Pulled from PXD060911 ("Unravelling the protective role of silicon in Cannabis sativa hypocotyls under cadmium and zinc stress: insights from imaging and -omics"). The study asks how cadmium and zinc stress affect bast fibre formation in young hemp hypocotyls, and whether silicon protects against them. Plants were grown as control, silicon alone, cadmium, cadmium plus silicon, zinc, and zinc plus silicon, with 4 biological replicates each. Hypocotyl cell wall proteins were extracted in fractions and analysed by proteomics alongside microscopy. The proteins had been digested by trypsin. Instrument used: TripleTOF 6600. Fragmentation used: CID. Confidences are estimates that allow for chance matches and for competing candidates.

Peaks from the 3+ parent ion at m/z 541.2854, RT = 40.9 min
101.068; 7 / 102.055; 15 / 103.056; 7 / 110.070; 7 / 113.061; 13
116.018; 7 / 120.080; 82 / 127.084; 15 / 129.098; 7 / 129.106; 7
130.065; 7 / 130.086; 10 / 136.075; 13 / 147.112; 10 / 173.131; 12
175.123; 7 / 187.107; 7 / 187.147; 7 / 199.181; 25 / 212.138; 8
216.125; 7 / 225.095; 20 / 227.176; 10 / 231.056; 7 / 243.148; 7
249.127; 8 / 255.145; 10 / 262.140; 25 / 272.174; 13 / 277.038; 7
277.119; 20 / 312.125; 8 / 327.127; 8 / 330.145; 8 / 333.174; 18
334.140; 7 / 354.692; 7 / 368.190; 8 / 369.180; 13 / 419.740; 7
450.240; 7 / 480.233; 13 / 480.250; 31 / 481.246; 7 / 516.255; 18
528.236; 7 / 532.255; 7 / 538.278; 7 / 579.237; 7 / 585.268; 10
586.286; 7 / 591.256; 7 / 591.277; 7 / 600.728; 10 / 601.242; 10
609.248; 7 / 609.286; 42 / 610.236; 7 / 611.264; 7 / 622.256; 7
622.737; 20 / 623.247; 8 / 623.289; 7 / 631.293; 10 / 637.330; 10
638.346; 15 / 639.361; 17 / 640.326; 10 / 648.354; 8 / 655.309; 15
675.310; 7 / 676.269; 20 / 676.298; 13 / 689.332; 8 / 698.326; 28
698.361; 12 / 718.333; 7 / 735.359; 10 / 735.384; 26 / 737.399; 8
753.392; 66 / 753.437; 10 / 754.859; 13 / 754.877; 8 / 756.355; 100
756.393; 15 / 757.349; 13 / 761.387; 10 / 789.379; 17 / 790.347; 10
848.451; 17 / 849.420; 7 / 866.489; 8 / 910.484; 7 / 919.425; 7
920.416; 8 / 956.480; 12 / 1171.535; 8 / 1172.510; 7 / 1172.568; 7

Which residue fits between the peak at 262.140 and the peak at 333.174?
The residue mass of alanine (A) is 71.037, which matches the gap of 71.034.

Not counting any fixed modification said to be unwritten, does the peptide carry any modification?
None to report.

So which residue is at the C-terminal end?
Lysine, symbol K.

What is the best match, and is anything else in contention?
LLSHSQSLFEFADK - 99%

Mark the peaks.
102.055: imm E, 110.070: imm H, 120.080: imm F, 130.086: y1-NH3, 147.112: y1, 199.181: a2, 227.176: b2, 262.140: y2, 277.119: internal-FE, 333.174: y3, 334.140: internal-FAD, 368.190: b7-H2O++, 480.250: y4, 586.286: y10++, 591.277: y5-H2O, 609.286: y5, 648.354: b6-H2O, 689.332: y12-H2O++, 698.326: y12++, 735.384: b7-H2O, 753.392: b7, 754.877: y13++, 756.355: y6, 848.451: b8-H2O, 866.489: b8, 956.480: y8

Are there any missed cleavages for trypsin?
The peptide contains none.